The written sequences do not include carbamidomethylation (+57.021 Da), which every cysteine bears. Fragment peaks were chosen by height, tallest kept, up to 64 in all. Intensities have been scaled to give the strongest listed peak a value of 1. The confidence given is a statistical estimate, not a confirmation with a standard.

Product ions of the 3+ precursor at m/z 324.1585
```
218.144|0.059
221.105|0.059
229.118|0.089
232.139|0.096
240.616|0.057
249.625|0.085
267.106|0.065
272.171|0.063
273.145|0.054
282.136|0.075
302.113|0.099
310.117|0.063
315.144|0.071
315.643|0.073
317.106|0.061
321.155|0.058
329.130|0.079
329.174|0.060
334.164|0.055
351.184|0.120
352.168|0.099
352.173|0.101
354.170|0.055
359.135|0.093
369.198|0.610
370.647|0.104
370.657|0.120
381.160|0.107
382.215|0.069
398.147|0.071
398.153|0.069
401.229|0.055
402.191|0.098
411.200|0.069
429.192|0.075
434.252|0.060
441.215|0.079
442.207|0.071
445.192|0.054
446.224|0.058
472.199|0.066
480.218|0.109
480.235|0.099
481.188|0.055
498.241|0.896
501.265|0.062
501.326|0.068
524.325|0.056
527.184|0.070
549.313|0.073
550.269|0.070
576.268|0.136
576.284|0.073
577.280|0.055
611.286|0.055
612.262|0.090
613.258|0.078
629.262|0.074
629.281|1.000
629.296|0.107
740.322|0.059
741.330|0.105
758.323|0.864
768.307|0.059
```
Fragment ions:
mz,ion
232.14,y2
369.20,y3
498.24,y4
249.63,y4++
629.28,y5
315.14,y5++
758.32,y6
352.17,y3-NH3
480.24,y4-H2O
240.62,y4-H2O++
370.66,y6-H2O++
229.12,VE internal
267.11,EH internal
398.15,MEH internal
Putative peptide: LVEMEHGR
Estimated confidence: 90%
PTMs: none
Chemical formula: C40H67N13O13S
Theoretical neutral mass: 969.4702 Da
Intensity explained: 53%
Cleavages seen: 5 of 7
Protein match: ABC transporter ATP-binding protein (NEF87_004356, A0ABY6HX17)
Position in protein: 215-222
Species: Candidatus Lokiarchaeum
Neutral mass: 969.454 Da
Order not fixed by the main ion series: L1-V2, G7-R8

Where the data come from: The origin of the sample is Candidatus Lokiarchaeum ossiferum. Sample conditions: material: formaldehyde-crosslinked cell lysate; treatment: anti-Lokiactin antibody pull-down; extract: immunoprecipitation, on-bead digest. The digestion used trypsin. The peptides were measured on timsTOF HT.